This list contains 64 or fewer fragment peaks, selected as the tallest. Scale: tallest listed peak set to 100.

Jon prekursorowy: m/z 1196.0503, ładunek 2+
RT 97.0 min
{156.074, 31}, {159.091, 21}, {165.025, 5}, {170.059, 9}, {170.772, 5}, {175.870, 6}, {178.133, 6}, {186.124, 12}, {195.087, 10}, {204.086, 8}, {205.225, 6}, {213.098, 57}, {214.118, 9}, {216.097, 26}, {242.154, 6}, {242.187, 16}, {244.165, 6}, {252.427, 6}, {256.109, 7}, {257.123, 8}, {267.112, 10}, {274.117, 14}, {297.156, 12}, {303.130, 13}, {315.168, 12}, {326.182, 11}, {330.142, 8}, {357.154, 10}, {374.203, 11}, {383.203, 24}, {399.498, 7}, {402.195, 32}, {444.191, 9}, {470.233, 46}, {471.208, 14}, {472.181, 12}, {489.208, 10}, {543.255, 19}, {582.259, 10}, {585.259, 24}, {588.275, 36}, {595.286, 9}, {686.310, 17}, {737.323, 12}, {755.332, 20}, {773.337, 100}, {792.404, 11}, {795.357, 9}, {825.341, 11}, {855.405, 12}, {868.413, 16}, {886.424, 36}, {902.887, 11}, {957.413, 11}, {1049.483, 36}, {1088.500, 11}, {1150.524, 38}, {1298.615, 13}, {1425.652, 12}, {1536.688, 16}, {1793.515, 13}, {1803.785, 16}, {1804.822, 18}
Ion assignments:
  156.07 y(1) +H
  213.10 y(2) +G
  326.18 y(3) +L
  383.20 y(4) +G
  470.23 y(5) +S
  585.26 y(6) +D
  686.31 y(7) +T
  773.34 y(8) +S
  886.42 y(9) +I
  1049.48 y(10) +Y
  1150.52 y(11) +T
  1425.65 y(14) +GAF
  1803.79 y(17) +YSQ
  274.12 b(2) +WS
  489.21 b(4) +TN
  588.28 b(5) +V
  195.09 y(2)-H2O
  755.33 y(8)-H2O
  868.41 y(9)-H2O
  1536.69 y(15)-NH3
  256.11 b(2)-H2O
  357.15 b(3)-H2O
  471.21 b(4)-H2O
  472.18 b(4)-NH3
  186.12 internal NV-CO
  214.12 internal NV
  216.10 internal TN
  257.12 internal QGA
  303.13 internal STN
  402.20 internal STNV
  159.09 immonium W
Peptide matches: {"WSTNVYSQGAFTYISTDSGLGH": "99%"}
Modifications: none
Calculated monoisotopic mass: 2390.0815 Da
Precursor mass error: +1.9 ppm
Share of listed intensity explained: 70%
Bonds covered: 15 of 21
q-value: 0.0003
Protein match: Amine oxidase domain-containing protein (g.28406, A0A1B6GBZ3)
Protein positions: 467-488
Precursor neutral mass: 2390.086 Da

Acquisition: Sample conditions: organism: Cuerna striata; material: spermatostyles (pooled from several males); extract: SDS-PAGE gel slice, in-gel tryptic digest; fraction: gel slice 4. Enzymatic digestion was performed using trypsin. Instrument used: Orbitrap Fusion Lumos.